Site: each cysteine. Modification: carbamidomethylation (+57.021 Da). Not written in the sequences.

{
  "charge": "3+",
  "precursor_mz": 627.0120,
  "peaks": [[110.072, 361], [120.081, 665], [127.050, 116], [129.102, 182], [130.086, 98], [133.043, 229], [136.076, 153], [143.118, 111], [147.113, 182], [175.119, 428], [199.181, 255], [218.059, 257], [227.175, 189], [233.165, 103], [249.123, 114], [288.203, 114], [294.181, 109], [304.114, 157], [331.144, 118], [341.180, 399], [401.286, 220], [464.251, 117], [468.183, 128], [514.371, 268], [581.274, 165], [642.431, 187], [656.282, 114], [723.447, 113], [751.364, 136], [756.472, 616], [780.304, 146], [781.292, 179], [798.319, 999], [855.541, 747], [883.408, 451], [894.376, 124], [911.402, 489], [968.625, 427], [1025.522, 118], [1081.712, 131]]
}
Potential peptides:
1) CGIDTHNIIVNQLLLR (very high, 99%)
Calculated mass: 1878.0146 Da; Share of listed intensity explained: 69%; Bond coverage: 11 of 15; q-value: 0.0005; Protein: ATPase ASNA1 homolog (LOC118266162, A0A2H1W6L0); Protein positions: 255-270; Protein's organism: Spodoptera frugiperda; Neutral mass: 1878.014 Da
Identified fragments: 798.319 is b7, 855.541 is y7, 756.472 is y6, 911.402 is b8, 883.408 is a8, 175.119 is y1, 968.625 is y8, 110.072 is H immonium, 514.371 is y4, 218.059 is b2, 199.181 is int. II-CO, 133.043 is a1, 401.286 is y3, 227.175 is int. II, 642.431 is y5, 781.292 is b7-NH3, 780.304 is b7-H2O, 1081.712 is y9, 468.183 is int. DTHN, 894.376 is b8-NH3, 331.144 is b3, 288.203 is y2

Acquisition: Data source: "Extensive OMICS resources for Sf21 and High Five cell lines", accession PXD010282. Organisms in this study: Spodoptera frugiperda and Trichoplusia ni. Sample details: strain: Sf21; material: cells; extract: tryptic peptides, high pH reversed-phase prefractionated; method: MaxQuant Andromeda peak list, HCD FTMS. Peptides were generated by digestion with trypsin. These are deconvoluted peaks, so an ion of higher charge, the precursor included, can appear at its 1+ m/z.